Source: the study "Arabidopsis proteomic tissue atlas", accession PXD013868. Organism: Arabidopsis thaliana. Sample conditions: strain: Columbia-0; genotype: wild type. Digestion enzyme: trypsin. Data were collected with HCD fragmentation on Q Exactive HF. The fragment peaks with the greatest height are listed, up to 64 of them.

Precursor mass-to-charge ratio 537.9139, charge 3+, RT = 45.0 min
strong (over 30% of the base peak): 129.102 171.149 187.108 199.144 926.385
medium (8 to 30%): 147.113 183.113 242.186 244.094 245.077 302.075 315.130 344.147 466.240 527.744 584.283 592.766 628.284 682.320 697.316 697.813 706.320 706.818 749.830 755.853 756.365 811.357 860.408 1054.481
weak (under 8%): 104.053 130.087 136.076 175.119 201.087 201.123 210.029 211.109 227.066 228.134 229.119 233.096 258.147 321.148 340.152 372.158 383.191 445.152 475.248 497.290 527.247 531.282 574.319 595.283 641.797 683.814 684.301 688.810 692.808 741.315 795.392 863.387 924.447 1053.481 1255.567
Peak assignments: 104.05 imm(M), 129.10 y1-H2O, 130.09 y1-NH3, 136.08 imm(Y), 147.11 y1, 211.11 b2-NH3, 228.13 b2, 340.15 b3-NH3, 527.25 y8^2, 592.77 y9^2, 628.28 y10^2, 684.30 y11-NH3^2, 692.81 y11^2, 741.32 y12-NH3^2, 749.83 y12^2, 795.39 y6, 924.45 y7, 1053.48 y8, 1255.57 y10
Putative IDs:
1) LNEAMEEDDRYVK [0.99]
Modifications: none
Molecular formula: C67H106N18O26S
Calculated mass: 1610.7246 Da
Precursor error: -3.0 ppm
Explained intensity: 25%
Bonds covered: 8 of 12
Neutral mass: 1610.720 Da
Residues the ladder does not order: D8-V12
Probable co-eluting peptide: VVEDLKDESEQYR/3 at m/z 537.26, with 175.12 y1, 199.14 b2, 466.24 y3, 595.28 y4, 682.32 y5, 811.36 y6, 926.39 y7, 1054.48 y8